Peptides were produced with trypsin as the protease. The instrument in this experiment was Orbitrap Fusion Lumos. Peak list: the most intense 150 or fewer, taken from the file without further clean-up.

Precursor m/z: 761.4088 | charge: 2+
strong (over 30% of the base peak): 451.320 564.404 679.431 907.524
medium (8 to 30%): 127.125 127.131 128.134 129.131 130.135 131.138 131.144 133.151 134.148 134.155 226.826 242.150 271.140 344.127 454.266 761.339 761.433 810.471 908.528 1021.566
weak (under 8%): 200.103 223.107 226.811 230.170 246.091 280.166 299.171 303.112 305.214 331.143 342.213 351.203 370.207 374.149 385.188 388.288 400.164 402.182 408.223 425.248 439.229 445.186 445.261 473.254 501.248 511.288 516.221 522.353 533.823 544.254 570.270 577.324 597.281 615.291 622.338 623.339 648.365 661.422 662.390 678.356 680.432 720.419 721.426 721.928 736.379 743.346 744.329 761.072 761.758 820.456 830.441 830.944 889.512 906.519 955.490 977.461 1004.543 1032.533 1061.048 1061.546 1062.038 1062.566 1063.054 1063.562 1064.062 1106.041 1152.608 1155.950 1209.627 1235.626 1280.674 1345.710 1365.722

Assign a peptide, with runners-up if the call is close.
AVAAGMNPMDLK[TMTpro], near certain

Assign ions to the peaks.
127.13: reporter
127.13: reporter
128.13: reporter
129.13: reporter
130.14: reporter
131.14: reporter
131.14: reporter
133.15: reporter
134.15: reporter
134.16: reporter
200.10: int AAG
242.15: b3
246.09: int MN
299.17: int VAAG
303.11: int GMN
305.21: intact tag
331.14: int AAGM
342.21: a5
344.13: int PMD
370.21: b5
374.15: int AGMN
400.16: int GMNP
451.32: y1
473.25: a6
501.25: b6
511.29: y6++
564.40: y2
597.28: b7-H2O
615.29: b7
661.42: y3-H2O
679.43: y3
680.43: y3 M+1
810.47: y4
889.51: y5-H2O
907.52: y5
908.53: y5 M+1
1004.54: y6-NH3
1021.57: y6
1152.61: y7
1209.63: y8
1280.67: y9

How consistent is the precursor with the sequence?
The m/z should be 761.4081 in theory, so the error is +1.0 ppm.

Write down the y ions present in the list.
y1, y2, y3, y4, y5, y6, y7, y8 and y9.

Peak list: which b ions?
b3, b5, b6 and b7.